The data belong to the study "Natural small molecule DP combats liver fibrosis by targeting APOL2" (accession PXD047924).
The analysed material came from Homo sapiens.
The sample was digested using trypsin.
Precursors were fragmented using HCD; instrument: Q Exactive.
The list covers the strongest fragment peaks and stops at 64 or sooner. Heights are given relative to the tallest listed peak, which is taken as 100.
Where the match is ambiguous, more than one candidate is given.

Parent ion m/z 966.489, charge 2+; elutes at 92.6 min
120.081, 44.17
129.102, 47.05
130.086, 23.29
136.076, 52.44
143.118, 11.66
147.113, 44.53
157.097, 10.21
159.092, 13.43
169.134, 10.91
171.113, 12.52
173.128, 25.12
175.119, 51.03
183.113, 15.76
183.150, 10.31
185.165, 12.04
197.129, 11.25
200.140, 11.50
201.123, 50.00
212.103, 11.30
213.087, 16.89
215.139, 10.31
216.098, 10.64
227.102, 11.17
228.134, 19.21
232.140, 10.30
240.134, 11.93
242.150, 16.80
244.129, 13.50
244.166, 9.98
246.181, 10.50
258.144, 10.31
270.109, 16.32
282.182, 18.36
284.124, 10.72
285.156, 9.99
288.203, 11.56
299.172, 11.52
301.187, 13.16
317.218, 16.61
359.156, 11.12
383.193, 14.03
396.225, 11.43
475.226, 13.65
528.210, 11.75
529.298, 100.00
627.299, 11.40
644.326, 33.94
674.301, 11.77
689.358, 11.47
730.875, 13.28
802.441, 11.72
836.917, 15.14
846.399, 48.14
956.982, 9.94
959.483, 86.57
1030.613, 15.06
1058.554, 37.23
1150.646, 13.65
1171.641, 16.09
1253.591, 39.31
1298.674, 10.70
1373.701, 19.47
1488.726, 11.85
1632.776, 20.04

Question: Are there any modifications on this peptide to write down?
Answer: Yep: oxidation on W12.

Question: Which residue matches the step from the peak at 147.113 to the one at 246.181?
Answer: For a gap of 99.068, the match is valine (V), with residue mass 99.068.

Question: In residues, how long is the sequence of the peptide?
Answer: 18 residues long.

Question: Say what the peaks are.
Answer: y1 (147.113), y2 (246.181), y3 (317.218), y5 (529.298), y6 (644.326), y7 (846.399), y8 (959.483), y9 (1058.554), y10 (1171.641), y12 (1373.701), y13 (1488.726), y15 (1632.776), b2 (201.123), y1-H2O (129.102), y1-NH3 (130.086), y6-NH3 (627.299), b2-H2O (183.113), b3-H2O (282.182), a2 (173.128), int. AV-CO (143.118), int. VG (157.097), int. AV (171.113), int. DP (213.087), int. SVG (244.129), int. PDA (284.124), int. VGSD (359.156), int. PDAV (383.193), imm W (159.092)

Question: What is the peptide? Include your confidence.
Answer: ISVGSDSDLVIW(+15.99)DPDAVK (prob. 90%)

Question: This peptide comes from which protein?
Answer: Dihydropyrimidinase-related protein 3 (DPYSL3, Q14195), residues 401 to 418.